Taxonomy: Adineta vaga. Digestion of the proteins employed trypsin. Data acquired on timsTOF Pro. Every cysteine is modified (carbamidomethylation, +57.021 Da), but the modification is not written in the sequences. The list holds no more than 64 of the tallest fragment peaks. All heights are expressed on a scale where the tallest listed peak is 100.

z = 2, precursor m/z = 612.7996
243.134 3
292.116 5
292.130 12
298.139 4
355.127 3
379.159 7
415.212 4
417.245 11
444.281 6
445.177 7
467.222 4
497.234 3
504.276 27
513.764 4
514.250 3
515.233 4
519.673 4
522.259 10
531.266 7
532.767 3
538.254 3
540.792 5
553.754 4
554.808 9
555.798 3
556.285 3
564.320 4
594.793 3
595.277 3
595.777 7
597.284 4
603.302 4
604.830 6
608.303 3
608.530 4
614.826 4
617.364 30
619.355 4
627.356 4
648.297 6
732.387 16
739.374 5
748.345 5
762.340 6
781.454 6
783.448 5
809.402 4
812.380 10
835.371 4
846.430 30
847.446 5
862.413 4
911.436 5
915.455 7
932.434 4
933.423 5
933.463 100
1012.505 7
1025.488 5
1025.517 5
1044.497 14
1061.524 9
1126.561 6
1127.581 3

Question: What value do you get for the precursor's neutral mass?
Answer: Mass (neutral) 1223.585 Da, computed as (m/z − 1.00728) × 2.

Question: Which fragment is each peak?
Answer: y_3 +LER at 417.245 | y_4 +S at 504.276 | y_5 +I at 617.364 | y_6 +D at 732.387 | y_7 +N at 846.430 | y_8 +S at 933.463 | y_9 +Q at 1061.524 | y_9²⁺ at 531.266 | b_2 +YQ at 292.130 | b_3 +S at 379.159 | y_7-NH3²⁺ at 415.212 | y_8-H2O at 915.455 | y_9-NH3 at 1044.497 | y_9-H2O²⁺ at 522.259 | internal LE at 243.134

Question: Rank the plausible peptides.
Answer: YQSNDISLER
How sure: 0.99
Close rivals: nothing close

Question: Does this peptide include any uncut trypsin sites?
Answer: It has none.